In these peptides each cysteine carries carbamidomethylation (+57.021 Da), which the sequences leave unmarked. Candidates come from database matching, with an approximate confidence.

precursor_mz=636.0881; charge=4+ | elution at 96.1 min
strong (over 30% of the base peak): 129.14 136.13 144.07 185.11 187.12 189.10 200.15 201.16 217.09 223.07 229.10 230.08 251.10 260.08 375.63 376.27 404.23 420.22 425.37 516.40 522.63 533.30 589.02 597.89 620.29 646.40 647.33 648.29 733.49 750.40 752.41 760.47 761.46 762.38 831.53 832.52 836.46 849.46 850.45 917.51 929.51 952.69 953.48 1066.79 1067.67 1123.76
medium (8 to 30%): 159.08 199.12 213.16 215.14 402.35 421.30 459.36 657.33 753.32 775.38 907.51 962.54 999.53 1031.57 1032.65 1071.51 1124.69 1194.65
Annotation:
* 404.23 = y3
* 761.46 = y6
* 917.51 = y8
* 459.36 = y8²⁺
* 1031.57 = y9
* 1194.65 = y10
* 647.33 = y11²⁺
* 217.09 = b2
* 836.46 = b8
* 907.51 = b9
* 129.14 = y1-H2O
* 199.12 = b2-H2O
* 189.10 = a2
* 136.13 = Y immonium
* 762.38 = y6 iso1
Candidate peptides: {"DTVQAHLAALDLVYNGVIEDTRK": "99%"}
Molecular formula: C111H181N31O37
Calculated monoisotopic mass: 2540.3235 Da
Mass error: -0.1 ppm
Share of listed intensity explained: 24%
Bond coverage: 9 of 22
Protein's organism: Mycolicibacterium smegmatis
Measured neutral mass: 2540.323 Da
Order not shown by the fragments: D1-T2, V3-A8, L10-L12, G16-V17, I18-D20, T21-K23

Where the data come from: Organism: Mycolicibacterium smegmatis. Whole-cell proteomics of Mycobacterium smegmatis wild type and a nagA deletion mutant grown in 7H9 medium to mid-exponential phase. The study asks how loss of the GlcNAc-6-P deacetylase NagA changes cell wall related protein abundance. Recorded for this sample: material: whole cells; medium: Middlebrook 7H9; time: mid-exponential phase (OD600 0.8); genotype: nagA deletion mutant. Protease: trypsin. Recorded on Orbitrap Fusion. Fragment m/z values are accurate only to about 0.5.